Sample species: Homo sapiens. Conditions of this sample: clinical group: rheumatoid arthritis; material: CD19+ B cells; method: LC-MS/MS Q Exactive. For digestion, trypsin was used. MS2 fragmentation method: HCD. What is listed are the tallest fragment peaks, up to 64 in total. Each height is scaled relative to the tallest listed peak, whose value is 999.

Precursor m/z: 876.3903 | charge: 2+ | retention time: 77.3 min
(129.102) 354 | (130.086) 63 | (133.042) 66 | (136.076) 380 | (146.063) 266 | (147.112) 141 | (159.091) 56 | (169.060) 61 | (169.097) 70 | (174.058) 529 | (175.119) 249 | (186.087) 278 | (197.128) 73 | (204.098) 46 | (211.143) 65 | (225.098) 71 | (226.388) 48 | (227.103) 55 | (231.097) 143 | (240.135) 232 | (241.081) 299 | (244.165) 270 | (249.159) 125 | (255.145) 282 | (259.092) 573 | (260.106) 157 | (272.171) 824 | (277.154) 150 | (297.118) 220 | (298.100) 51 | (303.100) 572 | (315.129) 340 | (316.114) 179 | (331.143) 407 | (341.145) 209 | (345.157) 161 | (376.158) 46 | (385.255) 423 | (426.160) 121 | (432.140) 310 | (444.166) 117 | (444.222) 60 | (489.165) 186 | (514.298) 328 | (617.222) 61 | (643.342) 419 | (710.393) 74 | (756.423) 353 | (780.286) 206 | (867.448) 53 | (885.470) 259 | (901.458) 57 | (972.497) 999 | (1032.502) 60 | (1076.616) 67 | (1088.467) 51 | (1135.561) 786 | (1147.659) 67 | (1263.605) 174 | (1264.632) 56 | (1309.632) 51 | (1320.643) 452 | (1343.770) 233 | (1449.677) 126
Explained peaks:
- 175.12: y_1 +R
- 272.17: y_2 +P
- 385.26: y_3 +L
- 514.30: y_4 +E
- 643.34: y_5 +E
- 756.42: y_6 +I
- 885.47: y_7 +E
- 972.50: y_8 +S
- 1135.56: y_9 +Y
- 1320.64: y_11 +GQ
- 1449.68: y_12 +E
- 174.06: b_1 +[Acetyl]-M
- 303.10: b_2 +E
- 432.14: b_3 +E
- 489.17: b_4 +G
- 617.22: b_5 +Q
- 780.29: b_6 +Y
- 255.15: y_2-NH3
- 867.45: y_7-H2O
- 146.06: a_1
- 186.09: int. GQ
- 211.14: int. LP
- 231.10: int. EE-CO
- 241.08: int. EE-H2O
- 259.09: int. EE
- 297.12: int. EGQ-H2O
- 298.10: int. EEG-H2O
- 315.13: int. EGQ
- 316.11: int. EEG
- 136.08: imm Y
Sequences that fit: {"[Acetyl]-MEEGQYSEIEELPR": "firm, 99%"}
Modifications: acetylation on the N-terminus
Monoisotopic mass: 1750.7720 Da
Precursor mass error: -3.4 ppm
Bond coverage: 13 of 13
Organism: Homo sapiens